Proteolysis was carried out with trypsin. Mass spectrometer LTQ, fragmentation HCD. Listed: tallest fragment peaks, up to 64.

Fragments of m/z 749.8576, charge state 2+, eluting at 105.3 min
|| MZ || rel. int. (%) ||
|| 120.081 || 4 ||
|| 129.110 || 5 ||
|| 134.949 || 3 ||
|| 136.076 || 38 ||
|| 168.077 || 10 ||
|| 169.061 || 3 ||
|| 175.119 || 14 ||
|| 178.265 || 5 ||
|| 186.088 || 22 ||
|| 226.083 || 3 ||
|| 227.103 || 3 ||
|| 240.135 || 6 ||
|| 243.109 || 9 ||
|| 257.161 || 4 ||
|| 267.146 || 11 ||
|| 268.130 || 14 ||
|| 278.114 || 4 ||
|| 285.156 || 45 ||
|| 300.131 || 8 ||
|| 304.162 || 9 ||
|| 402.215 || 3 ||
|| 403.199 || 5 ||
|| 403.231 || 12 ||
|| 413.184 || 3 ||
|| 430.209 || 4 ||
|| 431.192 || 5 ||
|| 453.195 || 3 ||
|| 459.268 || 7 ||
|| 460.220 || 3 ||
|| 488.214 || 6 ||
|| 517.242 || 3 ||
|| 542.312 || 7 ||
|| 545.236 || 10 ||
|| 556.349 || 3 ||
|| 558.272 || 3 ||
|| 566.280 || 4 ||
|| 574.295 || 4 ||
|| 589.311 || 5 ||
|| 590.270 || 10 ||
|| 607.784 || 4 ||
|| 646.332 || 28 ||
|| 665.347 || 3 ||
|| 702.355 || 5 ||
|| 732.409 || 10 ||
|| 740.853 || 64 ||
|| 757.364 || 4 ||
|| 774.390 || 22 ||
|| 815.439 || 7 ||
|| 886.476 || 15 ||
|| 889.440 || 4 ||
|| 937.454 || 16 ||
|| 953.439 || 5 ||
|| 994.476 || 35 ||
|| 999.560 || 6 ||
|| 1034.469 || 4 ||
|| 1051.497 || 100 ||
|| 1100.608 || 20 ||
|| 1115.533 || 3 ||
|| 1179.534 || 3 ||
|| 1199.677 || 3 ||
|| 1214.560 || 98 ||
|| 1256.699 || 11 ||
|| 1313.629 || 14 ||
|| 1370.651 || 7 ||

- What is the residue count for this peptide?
  A total of 13 residues.

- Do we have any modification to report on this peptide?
  Modifications to report: none.

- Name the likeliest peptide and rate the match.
  QGVYGGYQGWVER
Estimated confidence: confident, 99%

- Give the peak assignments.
  136.076 immonium Y
168.077 b2-H2O+
169.061 b2-NH3+
175.119 y1+
186.088 b2+
257.161 a3+
267.146 b3-H2O+
268.130 b3-NH3+
278.114 internal YGG
285.156 b3+
304.162 y2+
403.231 y3+
430.209 b4-H2O+
431.192 b4-NH3+
488.214 b5-NH3+
517.242 y9-H2O++
545.236 b6-NH3+
589.311 y4+
607.784 y10++
646.332 y5+
740.853 p-H2O++
757.364 y6-NH3+
774.390 y6+
937.454 y7+
994.476 y8+
1034.469 y9-NH3+
1051.497 y9+
1214.560 y10+
1313.629 y11+
1370.651 y12+